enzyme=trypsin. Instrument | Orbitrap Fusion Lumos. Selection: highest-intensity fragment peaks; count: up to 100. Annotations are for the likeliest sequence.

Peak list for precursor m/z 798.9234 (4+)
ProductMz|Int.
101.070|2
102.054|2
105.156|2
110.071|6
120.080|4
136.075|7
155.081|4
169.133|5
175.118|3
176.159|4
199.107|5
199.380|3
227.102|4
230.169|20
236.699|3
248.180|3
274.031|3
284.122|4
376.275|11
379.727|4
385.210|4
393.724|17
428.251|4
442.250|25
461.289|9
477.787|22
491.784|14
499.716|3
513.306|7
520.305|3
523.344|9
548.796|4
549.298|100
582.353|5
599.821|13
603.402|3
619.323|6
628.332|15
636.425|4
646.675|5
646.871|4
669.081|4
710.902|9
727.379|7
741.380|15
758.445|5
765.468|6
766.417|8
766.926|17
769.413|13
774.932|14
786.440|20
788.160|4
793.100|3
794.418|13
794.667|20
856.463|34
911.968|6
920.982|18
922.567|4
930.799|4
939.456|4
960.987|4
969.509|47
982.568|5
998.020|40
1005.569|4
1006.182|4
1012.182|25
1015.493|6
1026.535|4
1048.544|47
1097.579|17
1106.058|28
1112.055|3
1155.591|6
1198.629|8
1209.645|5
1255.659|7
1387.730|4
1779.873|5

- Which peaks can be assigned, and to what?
  376.275 [y1 +K(+229.16)] | 523.344 [y2 +F] | 636.425 [y3 +L] | 765.468 [y4 +E] | 461.289 [y5(2+) +R] | 582.353 [y7(2+) +LE] | 646.871 [y8(2+) +E] | 710.902 [y9(2+) +Q] | 774.932 [y10(2+) +Q] | 856.463 [y11(2+) +Y] | 920.982 [y12(2+) +E] | 969.509 [y13(2+) +P] | 646.675 [y13(3+)] | 998.020 [y14(2+) +G] | 1048.544 [y15(2+) +T] | 1106.058 [y16(2+) +D] | 1155.591 [y17(2+) +V] | 786.440 [b6] | 393.724 [b6(2+)] | 442.250 [b7(2+) +P] | 982.568 [b8 +V] | 491.784 [b8(2+)] | 1097.579 [b9 +D] | 549.298 [b9(2+)] | 1198.629 [b10 +T] | 599.821 [b10(2+)] | 1255.659 [b11 +G] | 628.332 [b11(2+)] | 741.380 [b13(2+) +PE] | 1015.493 [b17(2+)] | 766.417 [y10-NH3(2+)] | 769.413 [b6-NH3] | 385.210 [b6-NH3(2+)] | 619.323 [b11-H2O(2+)] | 758.445 [a6] | 794.418 [parent-H2O(4+)] | 794.667 [parent-NH3(4+)] | 155.081 [internal GP] | 199.107 [internal PE-CO] | 227.102 [internal PE] | 284.122 [internal GPE] | 101.070 [Q immonium] | 102.054 [E immonium] | 120.080 [F immonium] | 136.075 [Y immonium] | 230.169 [tag ion]

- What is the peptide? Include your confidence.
    (+229.16)-RQASGGPVDTGPEYQQELERELFK(+229.16) (prob. 99%)